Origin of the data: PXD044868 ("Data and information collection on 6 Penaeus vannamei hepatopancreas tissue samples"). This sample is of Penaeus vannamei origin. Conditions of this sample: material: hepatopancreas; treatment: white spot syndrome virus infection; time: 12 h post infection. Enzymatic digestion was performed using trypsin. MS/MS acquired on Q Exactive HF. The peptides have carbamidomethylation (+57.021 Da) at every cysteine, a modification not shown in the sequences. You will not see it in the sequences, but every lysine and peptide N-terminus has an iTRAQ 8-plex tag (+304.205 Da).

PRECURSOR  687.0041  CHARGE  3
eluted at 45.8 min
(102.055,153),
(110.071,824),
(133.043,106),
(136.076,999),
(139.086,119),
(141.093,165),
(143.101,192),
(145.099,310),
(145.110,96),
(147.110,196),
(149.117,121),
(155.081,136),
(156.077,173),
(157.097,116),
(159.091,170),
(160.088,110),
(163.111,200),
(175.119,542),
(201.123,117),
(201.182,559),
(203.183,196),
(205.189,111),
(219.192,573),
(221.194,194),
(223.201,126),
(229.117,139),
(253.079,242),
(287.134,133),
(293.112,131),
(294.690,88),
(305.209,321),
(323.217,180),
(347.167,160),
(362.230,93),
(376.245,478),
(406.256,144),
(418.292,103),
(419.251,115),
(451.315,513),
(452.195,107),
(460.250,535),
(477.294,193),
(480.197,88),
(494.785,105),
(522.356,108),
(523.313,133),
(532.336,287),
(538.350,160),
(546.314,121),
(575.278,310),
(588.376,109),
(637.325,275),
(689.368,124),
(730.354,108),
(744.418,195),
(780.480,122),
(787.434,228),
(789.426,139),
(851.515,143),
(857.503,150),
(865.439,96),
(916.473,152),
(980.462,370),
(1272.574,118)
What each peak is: immonium E = 102.055, immonium C(cam) = 133.043, immonium Y = 136.076, y1 = 175.119, y3 = 347.167, b1 = 406.256, y4 = 460.250, b2 = 477.294, y5 = 575.278, b3 = 637.325, y7 = 787.434, b5 = 865.439, y8 = 916.473, b6 = 980.462, b8 = 1272.574
Possible sequences:
- TACIDDYEVIDIGDR (confidence 0.99)
Formula: C80[13C]7H139N22[15N]O32S
Bond coverage: 11 of 14
Organism: Penaeus vannamei
Observed mass: 2057.990 Da